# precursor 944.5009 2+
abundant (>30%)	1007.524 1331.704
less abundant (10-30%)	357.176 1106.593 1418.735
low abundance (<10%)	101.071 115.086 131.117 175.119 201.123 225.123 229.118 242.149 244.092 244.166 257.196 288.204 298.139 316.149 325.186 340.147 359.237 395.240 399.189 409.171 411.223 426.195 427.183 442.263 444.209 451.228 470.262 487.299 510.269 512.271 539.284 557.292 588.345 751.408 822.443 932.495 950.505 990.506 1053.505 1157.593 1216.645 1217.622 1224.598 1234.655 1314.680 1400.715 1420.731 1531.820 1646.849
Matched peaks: y1 = 175.119, y2 = 288.204, y3 = 359.237, y5 = 487.299, y6 = 588.345, y7 = 751.408, y8 = 822.443, y9 = 950.505, y10 = 1007.524, y11 = 1106.593, y12 = 1234.655, y13 = 1331.704, y14 = 1418.735, y15 = 1531.820, y16 = 1646.849, b2 = 242.149, b3 = 357.176, b4 = 470.262, b5 = 557.292, y9-H2O = 932.495, y10-NH3 = 990.506, y12-H2O = 1216.645, y12-NH3 = 1217.622, y13-NH3 = 1314.680, y14-H2O = 1400.715, b2-NH3 = 225.123, b3-NH3 = 340.147, b5-H2O = 539.284, a4 = 442.263, internal LS = 201.123, internal DL = 229.118, internal QD = 244.092, internal DLS-H2O = 298.139, internal DLS = 316.149, internal PQV = 325.186, internal QDLS = 444.209, internal PQVGQ = 510.269, immonium Q = 101.071
Leading candidate: IQDLSPQVGQAYTGAALR, 99%
Formula: C82H134N24O27
Monoisotopic mass: 1886.9850 Da
Intensity explained: 89%
Bonds covered: 15 of 17
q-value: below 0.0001
Protein's organism: Mus musculus
Precursor neutral mass: 1886.987 Da
Order not fixed by the main ion series: I1-Q2, G14-A15

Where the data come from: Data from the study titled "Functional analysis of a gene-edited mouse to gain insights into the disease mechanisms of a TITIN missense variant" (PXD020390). Sample origin: Mus musculus. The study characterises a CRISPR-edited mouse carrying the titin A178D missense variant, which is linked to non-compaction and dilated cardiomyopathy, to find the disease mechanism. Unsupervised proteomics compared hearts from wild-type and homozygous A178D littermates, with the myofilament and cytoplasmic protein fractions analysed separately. The sample was digested using trypsin. Instrument = Q Exactive.